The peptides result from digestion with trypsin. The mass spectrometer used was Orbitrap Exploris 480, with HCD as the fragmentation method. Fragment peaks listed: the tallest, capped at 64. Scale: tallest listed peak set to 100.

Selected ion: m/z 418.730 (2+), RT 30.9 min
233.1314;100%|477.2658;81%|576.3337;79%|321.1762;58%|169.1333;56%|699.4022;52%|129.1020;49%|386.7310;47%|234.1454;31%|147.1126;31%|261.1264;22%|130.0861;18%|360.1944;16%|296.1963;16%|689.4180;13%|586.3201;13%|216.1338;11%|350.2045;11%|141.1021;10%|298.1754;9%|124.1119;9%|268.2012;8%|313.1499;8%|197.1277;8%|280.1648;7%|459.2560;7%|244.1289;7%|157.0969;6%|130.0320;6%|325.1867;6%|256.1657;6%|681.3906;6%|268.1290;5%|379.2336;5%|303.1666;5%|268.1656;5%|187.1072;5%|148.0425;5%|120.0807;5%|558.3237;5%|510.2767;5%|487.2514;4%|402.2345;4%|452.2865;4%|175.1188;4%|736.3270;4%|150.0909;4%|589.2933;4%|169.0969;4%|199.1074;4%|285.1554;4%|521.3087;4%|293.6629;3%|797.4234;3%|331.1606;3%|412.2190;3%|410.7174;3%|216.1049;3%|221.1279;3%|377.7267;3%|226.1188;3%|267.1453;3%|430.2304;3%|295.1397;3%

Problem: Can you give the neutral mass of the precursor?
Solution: 835.445 Da. Working: subtract the proton mass 1.00728 from the m/z, then multiply by 2.

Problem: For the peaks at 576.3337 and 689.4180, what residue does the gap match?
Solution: Observed 113.0843, residue mass 113.0841, matched to leucine or isoleucine (L/I).

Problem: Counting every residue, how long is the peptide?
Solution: Residues: 8.

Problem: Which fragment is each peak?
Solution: 147.11: y1 +K, 234.15: y2 +S, 321.18: y3 +S, 477.27: y5 +GV, 576.33: y6 +V, 689.42: y7 +L, 261.13: b2 +M(+15.99)L, 360.19: b3 +V, 129.10: y1-H2O, 130.09: y1-NH3, 216.13: y2-H2O, 303.17: y3-H2O, 402.23: y4-H2O, 459.26: y5-H2O, 558.32: y6-H2O, 197.13: b2-CH4SO, 296.20: b3-CH4SO, 452.29: b5-CH4SO, 233.13: a2, 386.73: p-CH4SO^2, 157.10: internal-VG, 169.10: internal-VS-H2O, 187.11: internal-VS, 226.12: internal-GVS-H2O, 244.13: internal-GVS, 256.17: internal-VGV, 331.16: internal-GVSS

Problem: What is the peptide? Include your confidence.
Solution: {"M(+15.99)LVGVSSK": 0.99}